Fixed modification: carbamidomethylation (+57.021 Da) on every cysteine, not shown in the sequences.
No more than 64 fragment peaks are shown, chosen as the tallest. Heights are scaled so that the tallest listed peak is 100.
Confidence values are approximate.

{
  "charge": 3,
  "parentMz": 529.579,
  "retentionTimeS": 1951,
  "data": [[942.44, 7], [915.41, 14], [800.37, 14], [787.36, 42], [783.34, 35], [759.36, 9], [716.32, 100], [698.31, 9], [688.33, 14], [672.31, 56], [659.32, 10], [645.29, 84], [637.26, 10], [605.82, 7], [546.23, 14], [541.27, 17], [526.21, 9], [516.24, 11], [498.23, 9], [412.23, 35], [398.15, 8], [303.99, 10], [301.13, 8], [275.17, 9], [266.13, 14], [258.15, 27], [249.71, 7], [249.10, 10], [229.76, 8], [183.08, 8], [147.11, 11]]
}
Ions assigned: 147.11 -> y1+ | 258.15 -> y2-NH3+ | 266.13 -> HQ internal | 275.17 -> y2+ | 412.23 -> y3+ | 498.23 -> b4-H2O+ | 516.24 -> b4+ | 526.21 -> QMEH internal | 541.27 -> y4+ | 645.29 -> b5+ | 672.31 -> y5+ | 688.33 -> a6+ | 698.31 -> b6-H2O+ | 716.32 -> b6+ | 759.36 -> a7+ | 783.34 -> y6-NH3+ | 787.36 -> b7+ | 800.37 -> y6+ | 915.41 -> b8+ | 942.44 -> y8+
First choice: ERETEAAQMEHQK - very high, 99%
Elemental formula: C63H103N21O25S
Calculated monoisotopic mass: 1585.7155 Da
Share of listed intensity explained: 84%
Bond coverage: 9 of 12
Protein: CDK5 regulatory subunit-associated protein 2 (CDK5RAP2, Q96SN8)
Protein positions: 271-283
Observed mass: 1585.715 Da
Order not fixed by the main ion series: E1-T4

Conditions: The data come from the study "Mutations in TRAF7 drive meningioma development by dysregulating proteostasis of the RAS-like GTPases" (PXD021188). The sample was taken from Homo sapiens. The study asks how loss of the E3 ubiquitin ligase TRAF7, mutated in meningioma, rewires the proteome of primary meningeal cells. These shotgun proteome runs likely compare TRAF7 knockdown (shTRAF7) with GFP control knockdown (shGFP), in triplicate. Sample conditions: material: primary meningeal cells; extract: tryptic digest, total proteome. Protease: trypsin. The mass spectrometer used for acquisition was Q Exactive HF.